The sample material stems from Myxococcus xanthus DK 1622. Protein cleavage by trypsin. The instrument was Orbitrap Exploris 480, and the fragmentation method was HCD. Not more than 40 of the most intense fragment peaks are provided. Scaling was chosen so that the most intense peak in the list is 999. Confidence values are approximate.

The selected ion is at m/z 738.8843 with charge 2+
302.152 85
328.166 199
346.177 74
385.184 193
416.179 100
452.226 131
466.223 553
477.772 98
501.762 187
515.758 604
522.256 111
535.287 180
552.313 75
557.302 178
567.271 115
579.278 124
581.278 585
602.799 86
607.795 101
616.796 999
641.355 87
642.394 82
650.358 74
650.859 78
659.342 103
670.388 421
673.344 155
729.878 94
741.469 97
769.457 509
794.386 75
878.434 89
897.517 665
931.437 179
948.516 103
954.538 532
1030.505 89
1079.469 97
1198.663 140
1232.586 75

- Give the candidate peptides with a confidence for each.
  ATQDIHGAHVMALL (99%)

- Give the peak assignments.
  y9 at 948.516 | b4 at 416.179 | b8 at 794.386 | b9 at 931.437 | b9++ at 466.223 | b10 at 1030.505 | b10++ at 515.758 | b11++ at 581.278 | b12 at 1232.586 | b12++ at 616.796 | b13++ at 673.344 | b12-H2O++ at 607.795 | p-H2O++ at 729.878 | VMA internal at 302.152

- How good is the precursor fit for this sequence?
  The computed m/z is 738.8850; the error is therefore -1.0 ppm.

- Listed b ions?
  b4, b8, b9, b10, b11, b12 and b13.